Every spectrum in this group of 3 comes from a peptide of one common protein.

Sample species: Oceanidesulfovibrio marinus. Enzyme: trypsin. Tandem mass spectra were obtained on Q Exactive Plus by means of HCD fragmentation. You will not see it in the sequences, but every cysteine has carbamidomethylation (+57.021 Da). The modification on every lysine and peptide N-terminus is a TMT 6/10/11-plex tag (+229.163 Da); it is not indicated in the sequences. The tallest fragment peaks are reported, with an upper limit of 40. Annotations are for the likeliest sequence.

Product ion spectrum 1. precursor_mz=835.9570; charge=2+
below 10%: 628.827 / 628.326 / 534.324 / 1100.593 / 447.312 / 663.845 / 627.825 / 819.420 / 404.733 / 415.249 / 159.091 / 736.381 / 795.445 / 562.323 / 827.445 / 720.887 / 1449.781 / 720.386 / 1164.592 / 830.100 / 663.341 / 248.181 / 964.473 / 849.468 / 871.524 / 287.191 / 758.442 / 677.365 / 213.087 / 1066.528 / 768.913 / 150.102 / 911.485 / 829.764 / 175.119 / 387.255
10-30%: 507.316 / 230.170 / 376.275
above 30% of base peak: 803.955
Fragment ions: {"230.170": "cleaved tag", "287.191": "b1", "376.275": "y1", "387.255": "a2", "415.249": "b2", "507.316": "y2", "534.324": "a3", "562.323": "b3", "628.827": "y8²⁺", "736.381": "y4", "758.442": "b5-CH4SO", "803.955": "parent-CH4SO²⁺", "827.445": "parent-NH3²⁺", "849.468": "y5", "871.524": "b6-CH4SO", "1100.593": "b8-CH4SO", "1164.592": "b8"}
Candidate: GQFM(ox)LINDMK (prob. 99%)

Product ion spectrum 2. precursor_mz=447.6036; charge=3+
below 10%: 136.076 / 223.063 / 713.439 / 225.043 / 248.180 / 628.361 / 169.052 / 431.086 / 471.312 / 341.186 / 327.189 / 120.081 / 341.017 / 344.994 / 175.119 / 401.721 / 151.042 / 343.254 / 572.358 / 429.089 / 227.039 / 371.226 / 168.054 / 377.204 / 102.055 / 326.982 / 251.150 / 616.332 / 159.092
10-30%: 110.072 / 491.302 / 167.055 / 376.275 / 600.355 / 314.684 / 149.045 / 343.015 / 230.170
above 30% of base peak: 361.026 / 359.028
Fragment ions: {"102.055": "imm(E)", "110.072": "imm(H)", "230.170": "cleaved tag", "314.684": "y3²⁺", "343.254": "b1", "371.226": "y4²⁺", "376.275": "y1", "471.312": "b2", "491.302": "y2", "572.358": "a3", "600.355": "b3", "628.361": "y3", "713.439": "b4"}
Candidate: LQELHDK (prob. 99%)

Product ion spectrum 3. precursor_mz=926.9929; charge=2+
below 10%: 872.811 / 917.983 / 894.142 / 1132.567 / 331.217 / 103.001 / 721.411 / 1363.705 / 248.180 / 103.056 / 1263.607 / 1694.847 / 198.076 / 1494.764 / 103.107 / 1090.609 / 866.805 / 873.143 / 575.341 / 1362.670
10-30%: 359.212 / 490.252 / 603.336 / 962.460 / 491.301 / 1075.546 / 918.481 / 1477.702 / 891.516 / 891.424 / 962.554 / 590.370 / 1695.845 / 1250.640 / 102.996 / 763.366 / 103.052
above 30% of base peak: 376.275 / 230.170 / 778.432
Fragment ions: {"230.170": "cleaved tag", "331.217": "a1", "359.212": "b1", "376.275": "y1", "490.252": "b2", "491.301": "y2", "575.341": "a3", "590.370": "y3", "603.336": "b3", "721.411": "y4", "763.366": "b4", "778.432": "y5", "891.424": "b5", "891.516": "y6", "917.983": "parent-H2O²⁺", "918.481": "parent-NH3²⁺", "962.460": "b6", "962.554": "y7", "1075.546": "b7", "1090.609": "y8", "1132.567": "b8", "1250.640": "y9", "1263.607": "b9", "1362.670": "b10", "1477.702": "b11", "1494.764": "y11"}
Candidate: EMLCQALGMVDK (prob. 99%)

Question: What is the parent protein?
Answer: Rubrerythrin (DQK91_21470, A0A6P1ZEA9).

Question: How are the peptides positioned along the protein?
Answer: EMLCQALGMVDK (7-18), LQELHDK (53-59), GQFMLINDMK (143-152).

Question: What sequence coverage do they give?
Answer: 29 out of 171 residues (17%).